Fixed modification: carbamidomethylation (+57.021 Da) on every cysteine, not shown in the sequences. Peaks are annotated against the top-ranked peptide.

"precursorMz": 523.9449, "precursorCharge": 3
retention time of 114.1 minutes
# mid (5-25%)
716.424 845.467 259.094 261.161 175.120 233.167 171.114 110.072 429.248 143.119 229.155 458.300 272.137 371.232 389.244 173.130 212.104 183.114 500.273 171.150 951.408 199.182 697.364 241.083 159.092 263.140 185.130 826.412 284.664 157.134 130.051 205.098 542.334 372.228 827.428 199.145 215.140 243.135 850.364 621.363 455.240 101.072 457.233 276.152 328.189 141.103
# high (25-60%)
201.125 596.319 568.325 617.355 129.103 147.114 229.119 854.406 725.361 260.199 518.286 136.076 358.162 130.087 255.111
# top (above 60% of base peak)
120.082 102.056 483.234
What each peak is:
y1 147.114
y2 260.199
y3 389.244
y4 518.286
y5 617.355
y6 716.424
y7 845.467
b2 272.137
b4 483.234
b5 596.319
b6 725.361
b7 854.406
y1-H2O 129.103
y1-NH3 130.087
y3-H2O 371.232
y4-H2O 500.273
b2-NH3 255.111
a4 455.240
a5 568.325
a6 697.364
a7 826.412
internal EVV 328.189
internal EEV 358.162
internal EEVV 457.233
E immonium 102.056
Proposed sequence: DRPNLEEVVEELK (99%)
PTMs: none; Formula: C67H112N18O25; Theoretical neutral mass: 1568.8046 Da; Precursor mass error: +5.3 ppm; Protein's organism: Candida albicans; Measured neutral mass: 1568.813 Da; Residues whose order the peaks leave open: D1-R2, P3-N4

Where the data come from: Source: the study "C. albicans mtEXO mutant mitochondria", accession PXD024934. Species sampled: Candida albicans. For digestion, trypsin was used. The instrument in this experiment was LTQ Orbitrap Elite; ions were fragmented by HCD.